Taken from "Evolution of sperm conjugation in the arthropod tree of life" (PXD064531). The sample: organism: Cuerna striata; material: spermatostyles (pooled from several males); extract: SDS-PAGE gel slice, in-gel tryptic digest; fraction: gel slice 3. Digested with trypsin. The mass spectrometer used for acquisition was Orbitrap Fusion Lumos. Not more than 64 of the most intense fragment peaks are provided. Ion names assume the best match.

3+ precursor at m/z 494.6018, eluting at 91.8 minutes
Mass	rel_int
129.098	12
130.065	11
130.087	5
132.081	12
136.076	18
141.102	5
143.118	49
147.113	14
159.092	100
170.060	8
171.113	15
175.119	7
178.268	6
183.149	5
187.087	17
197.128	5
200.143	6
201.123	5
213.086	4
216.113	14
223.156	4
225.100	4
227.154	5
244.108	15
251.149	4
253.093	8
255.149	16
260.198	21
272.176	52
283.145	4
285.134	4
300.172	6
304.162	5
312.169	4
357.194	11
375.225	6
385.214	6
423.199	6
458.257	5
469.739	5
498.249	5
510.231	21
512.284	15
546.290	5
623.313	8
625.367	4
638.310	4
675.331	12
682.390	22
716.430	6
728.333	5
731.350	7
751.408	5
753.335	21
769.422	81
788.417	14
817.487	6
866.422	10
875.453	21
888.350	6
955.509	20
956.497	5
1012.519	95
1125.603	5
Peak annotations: 130.09 y1-NH3, 143.12 a2, 147.11 y1, 159.09 immonium W, 171.11 b2, 216.11 GW-CO internal, 223.16 LH-CO internal, 225.10 HD-CO internal, 244.11 GW internal, 251.15 LH internal, 253.09 HD internal, 260.20 y2, 272.18 LW-CO internal, 300.17 LW internal, 357.19 b3, 375.23 y3, 385.21 y7++, 423.20 GLHD internal, 469.74 y8-NH3++, 498.25 y9-NH3++, 512.28 y4, 625.37 y5, 682.39 y6, 751.41 y7-H2O, 769.42 y7, 955.51 y8, 1012.52 y9, 1125.60 y10
ID: GLWIGWSGLHDLK
Est. probability: 99%
Next best: none
Modified residues: none | Molecular formula: C71H104N18O17 | Theoretical neutral mass: 1480.7827 Da | Precursor error: +0.6 ppm | Share of listed intensity explained: 66% | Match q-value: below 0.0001 | Source protein: Uncharacterized protein (g.26504, A0A1B6G775) | Neutral mass: 1480.784 Da | Residues whose order the peaks leave open: G1-L2